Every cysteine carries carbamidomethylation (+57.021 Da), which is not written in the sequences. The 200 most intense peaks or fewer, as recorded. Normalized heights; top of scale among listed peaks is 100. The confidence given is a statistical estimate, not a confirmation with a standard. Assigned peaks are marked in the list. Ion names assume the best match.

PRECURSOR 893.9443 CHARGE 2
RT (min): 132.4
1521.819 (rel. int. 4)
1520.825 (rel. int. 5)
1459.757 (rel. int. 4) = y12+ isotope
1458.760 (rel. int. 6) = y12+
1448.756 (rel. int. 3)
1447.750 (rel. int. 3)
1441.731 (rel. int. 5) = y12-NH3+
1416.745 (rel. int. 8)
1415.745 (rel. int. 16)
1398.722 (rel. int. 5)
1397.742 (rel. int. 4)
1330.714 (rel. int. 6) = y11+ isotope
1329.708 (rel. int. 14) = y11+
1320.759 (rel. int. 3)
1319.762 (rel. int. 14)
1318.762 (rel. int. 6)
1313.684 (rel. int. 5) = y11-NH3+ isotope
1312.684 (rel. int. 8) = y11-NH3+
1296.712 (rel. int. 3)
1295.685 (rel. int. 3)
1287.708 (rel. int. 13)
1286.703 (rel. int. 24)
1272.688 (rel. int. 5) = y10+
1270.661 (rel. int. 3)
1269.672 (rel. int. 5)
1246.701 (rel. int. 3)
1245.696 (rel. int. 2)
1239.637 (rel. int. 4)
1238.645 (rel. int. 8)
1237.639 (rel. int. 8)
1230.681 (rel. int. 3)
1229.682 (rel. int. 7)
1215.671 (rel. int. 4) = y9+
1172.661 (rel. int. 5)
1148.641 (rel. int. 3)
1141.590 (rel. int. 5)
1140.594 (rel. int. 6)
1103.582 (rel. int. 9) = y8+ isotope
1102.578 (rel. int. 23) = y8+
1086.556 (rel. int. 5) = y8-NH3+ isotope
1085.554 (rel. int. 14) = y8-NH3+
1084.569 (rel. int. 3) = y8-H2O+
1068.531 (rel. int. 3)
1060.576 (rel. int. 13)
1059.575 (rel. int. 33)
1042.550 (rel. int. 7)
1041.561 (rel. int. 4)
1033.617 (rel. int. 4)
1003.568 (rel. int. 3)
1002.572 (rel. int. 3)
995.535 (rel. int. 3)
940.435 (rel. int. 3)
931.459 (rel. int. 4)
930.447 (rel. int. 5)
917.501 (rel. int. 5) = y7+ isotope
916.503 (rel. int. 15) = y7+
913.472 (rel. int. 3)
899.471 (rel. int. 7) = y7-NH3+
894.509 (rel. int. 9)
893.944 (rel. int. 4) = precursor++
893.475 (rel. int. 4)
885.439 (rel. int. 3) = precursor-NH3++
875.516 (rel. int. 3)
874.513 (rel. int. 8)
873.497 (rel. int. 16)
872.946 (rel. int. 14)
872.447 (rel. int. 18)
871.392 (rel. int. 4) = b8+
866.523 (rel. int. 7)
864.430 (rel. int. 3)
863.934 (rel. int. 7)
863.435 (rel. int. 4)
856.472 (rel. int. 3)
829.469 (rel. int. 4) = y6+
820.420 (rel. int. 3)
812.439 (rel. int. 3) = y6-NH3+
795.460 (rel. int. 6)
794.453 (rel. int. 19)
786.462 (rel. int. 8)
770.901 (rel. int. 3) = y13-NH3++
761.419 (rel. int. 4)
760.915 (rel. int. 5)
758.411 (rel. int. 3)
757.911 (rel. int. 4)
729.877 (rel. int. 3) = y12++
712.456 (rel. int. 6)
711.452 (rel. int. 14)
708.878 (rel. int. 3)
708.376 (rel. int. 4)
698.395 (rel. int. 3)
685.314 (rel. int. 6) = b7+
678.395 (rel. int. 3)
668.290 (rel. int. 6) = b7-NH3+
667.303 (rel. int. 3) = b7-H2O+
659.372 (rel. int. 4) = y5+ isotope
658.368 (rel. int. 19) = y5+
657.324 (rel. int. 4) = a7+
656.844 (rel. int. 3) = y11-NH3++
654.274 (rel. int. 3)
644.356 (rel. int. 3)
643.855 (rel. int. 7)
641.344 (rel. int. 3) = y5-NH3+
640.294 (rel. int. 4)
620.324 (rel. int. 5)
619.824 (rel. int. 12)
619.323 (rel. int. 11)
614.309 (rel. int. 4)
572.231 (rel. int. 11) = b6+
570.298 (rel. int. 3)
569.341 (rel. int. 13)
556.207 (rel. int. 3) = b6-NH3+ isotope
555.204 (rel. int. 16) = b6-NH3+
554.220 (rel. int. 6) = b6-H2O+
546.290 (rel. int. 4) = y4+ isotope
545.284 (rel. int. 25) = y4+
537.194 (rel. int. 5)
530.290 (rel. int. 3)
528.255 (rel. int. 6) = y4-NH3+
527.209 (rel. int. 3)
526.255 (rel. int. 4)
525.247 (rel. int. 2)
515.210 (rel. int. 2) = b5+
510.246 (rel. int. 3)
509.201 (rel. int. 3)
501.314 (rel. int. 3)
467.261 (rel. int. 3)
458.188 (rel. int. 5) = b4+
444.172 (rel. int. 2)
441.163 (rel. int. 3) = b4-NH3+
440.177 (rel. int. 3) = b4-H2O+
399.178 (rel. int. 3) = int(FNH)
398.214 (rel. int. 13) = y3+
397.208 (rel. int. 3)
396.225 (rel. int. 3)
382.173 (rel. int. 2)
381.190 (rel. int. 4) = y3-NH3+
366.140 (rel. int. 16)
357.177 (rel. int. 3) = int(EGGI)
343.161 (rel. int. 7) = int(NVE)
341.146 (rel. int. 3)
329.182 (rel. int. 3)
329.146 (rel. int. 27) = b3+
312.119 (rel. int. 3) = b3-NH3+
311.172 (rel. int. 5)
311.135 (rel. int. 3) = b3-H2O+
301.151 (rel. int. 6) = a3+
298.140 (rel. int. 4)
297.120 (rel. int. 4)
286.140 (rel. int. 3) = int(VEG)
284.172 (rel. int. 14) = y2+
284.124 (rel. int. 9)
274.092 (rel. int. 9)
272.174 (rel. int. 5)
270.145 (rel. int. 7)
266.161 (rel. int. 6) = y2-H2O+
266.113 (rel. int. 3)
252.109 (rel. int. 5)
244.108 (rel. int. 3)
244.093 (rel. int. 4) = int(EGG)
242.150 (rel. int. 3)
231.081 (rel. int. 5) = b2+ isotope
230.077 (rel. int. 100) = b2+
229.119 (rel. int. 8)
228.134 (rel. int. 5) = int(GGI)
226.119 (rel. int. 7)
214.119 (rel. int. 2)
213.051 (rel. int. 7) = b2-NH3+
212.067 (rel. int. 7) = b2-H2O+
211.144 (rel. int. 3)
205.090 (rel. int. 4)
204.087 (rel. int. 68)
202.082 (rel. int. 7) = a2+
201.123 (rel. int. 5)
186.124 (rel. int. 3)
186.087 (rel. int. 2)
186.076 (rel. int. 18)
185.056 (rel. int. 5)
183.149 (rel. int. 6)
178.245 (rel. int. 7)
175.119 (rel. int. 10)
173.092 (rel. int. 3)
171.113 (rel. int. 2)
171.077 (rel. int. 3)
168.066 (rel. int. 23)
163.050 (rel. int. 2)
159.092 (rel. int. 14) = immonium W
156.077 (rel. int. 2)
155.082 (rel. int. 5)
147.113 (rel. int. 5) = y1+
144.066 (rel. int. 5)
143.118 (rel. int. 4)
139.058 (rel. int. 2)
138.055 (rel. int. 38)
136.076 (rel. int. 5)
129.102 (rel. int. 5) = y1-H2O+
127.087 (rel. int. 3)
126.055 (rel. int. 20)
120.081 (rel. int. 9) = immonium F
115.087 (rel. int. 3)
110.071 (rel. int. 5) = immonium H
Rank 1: DNVEGGIWSK(carb)IFNHK
ID confidence: 75%

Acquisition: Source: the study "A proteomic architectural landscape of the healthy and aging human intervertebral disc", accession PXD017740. The analysed material came from Homo sapiens. Conditions of this sample: material: intervertebral disc; extract: 4M guanidine hydrochloride extract, tryptic peptides; fraction: high pH reversed-phase fraction 2. Digestion: trypsin. Run on Orbitrap Fusion Lumos, fragmented with HCD.